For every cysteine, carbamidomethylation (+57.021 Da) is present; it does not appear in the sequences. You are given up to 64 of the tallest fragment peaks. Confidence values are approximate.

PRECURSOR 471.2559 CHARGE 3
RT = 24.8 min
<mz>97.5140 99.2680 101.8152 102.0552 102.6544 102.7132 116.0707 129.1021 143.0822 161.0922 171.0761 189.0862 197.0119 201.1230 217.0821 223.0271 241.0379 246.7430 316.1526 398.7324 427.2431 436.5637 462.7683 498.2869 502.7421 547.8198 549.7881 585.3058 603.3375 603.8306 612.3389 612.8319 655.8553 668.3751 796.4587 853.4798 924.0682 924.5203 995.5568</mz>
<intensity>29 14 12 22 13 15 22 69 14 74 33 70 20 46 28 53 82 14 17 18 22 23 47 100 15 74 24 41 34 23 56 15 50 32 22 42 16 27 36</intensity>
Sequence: TSEVAAGKYRTTK, 0.99
Modified residues: none
Elemental formula: C60H102N18O21
Error: -0.6 ppm
Measured neutral mass: 1410.746 Da
Fragment matches: 668.3751 -> y5 | 796.4587 -> y6 | 398.7324 -> y6++ | 853.4798 -> y7 | 427.2431 -> y7++ | 924.5203 -> y8 | 462.7683 -> y8++ | 995.5568 -> y9 | 498.2869 -> y9++ | 547.8198 -> y10++ | 612.3389 -> y11++ | 655.8553 -> y12++ | 189.0862 -> b2 | 129.1021 -> y1-H2O | 116.0707 -> y2-NH3++ | 603.3375 -> y11-H2O++ | 603.8306 -> y11-NH3++ | 171.0761 -> b2-H2O | 161.0922 -> a2 | 143.0822 -> internal AA | 217.0821 -> internal SE | 102.0552 -> imm E

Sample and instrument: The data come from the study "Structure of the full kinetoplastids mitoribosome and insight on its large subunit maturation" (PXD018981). The study's record names Leishmania tarentolae and Trypanosoma cruzi cruzi. Proteins were cut into peptides with trypsin. MS instrument: Q Exactive.